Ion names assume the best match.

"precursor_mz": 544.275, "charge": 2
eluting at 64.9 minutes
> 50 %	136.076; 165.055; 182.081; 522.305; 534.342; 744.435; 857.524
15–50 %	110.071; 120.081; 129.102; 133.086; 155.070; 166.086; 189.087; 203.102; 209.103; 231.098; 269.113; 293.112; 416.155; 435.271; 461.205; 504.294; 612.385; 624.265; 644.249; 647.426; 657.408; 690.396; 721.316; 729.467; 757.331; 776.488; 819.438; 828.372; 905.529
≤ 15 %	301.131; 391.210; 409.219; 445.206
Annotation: y1 +Y 182.08; y2 +S 269.11; b2 +HA 209.10; b4 +LS 409.22; b5 +L 522.31; b7 +PA 690.40; b8 +E 819.44; b4-18 391.21; b5-18 504.29; imm H 110.07; imm Y 136.08
Best candidate: HALSLPAESY (99%)
Molecular formula: C49H74N12O16 | Bond coverage: 6 of 9 | Source protein: Protein PBDC1 (PBDC1, Q9BVG4) | Residues: 20-29 | Organism: Homo sapiens | Order not fixed by the main ion series: H1-A2, L3-S4, P6-A7

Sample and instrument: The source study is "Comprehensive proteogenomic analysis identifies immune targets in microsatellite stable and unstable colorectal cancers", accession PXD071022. The specimen is from Homo sapiens. Recorded for this sample: material: primary tumor tissue (sigmoid colon); clinical group: colon adenocarcinoma; extract: HLA class I peptides (W6/32 immunoprecipitation). The workflow contained no protease digestion step. Recorded on Orbitrap Ascend.